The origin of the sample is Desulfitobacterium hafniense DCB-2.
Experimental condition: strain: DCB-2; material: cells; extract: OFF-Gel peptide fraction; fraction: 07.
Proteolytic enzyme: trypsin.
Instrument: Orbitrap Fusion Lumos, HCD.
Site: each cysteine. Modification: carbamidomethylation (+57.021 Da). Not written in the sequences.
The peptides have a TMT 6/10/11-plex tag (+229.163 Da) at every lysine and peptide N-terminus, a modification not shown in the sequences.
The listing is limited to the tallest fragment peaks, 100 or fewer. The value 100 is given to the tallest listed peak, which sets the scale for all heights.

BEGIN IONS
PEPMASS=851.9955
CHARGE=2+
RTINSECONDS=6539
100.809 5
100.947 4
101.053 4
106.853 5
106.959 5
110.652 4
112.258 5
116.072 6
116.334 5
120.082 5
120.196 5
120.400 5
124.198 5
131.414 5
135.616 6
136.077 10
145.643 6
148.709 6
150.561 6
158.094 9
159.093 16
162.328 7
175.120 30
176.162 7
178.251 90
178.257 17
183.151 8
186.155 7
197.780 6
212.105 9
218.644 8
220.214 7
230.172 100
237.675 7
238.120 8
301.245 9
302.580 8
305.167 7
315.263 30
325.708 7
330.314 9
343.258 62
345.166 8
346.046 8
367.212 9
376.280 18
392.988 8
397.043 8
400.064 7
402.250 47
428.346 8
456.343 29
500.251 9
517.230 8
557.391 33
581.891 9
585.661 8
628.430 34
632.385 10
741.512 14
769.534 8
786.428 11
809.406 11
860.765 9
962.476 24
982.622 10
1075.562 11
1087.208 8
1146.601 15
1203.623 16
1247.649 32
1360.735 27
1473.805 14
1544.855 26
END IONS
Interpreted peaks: 230.172 (intact tag), 343.258 (b1+), 402.250 (y3+), 628.430 (b4+), 557.391 (b3+), 1247.649 (y11+), 315.263 (a1+), 175.120 (y1+), 456.343 (b2+), 1360.735 (y12+), 962.476 (y8+), 159.093 (W immonium), 1146.601 (y10+), 741.512 (b5+), 1075.562 (y9+), 982.622 (b8-H2O+), 158.094 (y1-NH3+), 500.251 (y4-NH3+), 428.346 (a2+)
Candidate: LITALGTTWDQVR - very high
Explained intensity: 50% | Bonds covered: 7 of 12 | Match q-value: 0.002 | From protein: 2-hydroxyglutaryl-CoA dehydratase D-component (Dhaf_4399, B8FVK2) | Protein positions: 118-130 | Species: Desulfitobacterium hafniense | Residues the ladder does not order: G6-D10, Q11-V12